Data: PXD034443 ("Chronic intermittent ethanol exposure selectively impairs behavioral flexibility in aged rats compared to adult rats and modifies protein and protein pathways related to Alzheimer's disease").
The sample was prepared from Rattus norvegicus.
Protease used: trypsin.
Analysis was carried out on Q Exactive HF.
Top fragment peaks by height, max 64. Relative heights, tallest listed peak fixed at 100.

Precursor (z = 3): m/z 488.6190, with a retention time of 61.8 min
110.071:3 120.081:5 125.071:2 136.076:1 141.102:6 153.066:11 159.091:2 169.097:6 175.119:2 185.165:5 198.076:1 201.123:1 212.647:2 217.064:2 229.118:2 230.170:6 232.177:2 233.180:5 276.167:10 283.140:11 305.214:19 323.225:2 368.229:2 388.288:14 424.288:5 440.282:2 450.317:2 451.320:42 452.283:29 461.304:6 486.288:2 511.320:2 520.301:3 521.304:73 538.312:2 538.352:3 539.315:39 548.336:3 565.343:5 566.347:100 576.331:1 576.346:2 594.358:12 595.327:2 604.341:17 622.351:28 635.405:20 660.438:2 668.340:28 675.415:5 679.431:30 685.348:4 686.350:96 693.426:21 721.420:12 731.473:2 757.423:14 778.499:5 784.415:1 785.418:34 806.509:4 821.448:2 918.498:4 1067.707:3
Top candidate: (+304.21)-FSM(+15.99)VIDK(+304.21)
Chance of being right: 99%
Next best: none close
Modified residues: a TMTpro tag on the N-terminus, oxidation on M3 and a TMTpro tag on K7 | Chemical formula: C54[13C]14H112N10[15N]4O18S | Mass error: +0.1 ppm | Share of listed intensity explained: 72% | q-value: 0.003 | Source protein: Peroxiredoxin-5, mitochondrial (Prdx5, Q9R063) | Position in protein: 180-186 | Species: Rattus norvegicus | Observed mass: 1462.835 Da | Stretches of unproven order: none
Assigned peaks: 120.08 = immonium F | 201.12 = int. ID-28 | 229.12 = int. ID | 305.21 = whole tag | 424.29 = a1 | 451.32 = y1 | 452.28 = b1 | 511.32 = a2 | 521.30 = b2-18 | 539.32 = b2 | 548.34 = y2-18 | 566.35 = y2 | 622.35 = b3-64 | 668.34 = b3-18 | 679.43 = y3 | 686.35 = b3 | 721.42 = b4-64 | 757.42 = a4 | 778.50 = y4 | 785.42 = b4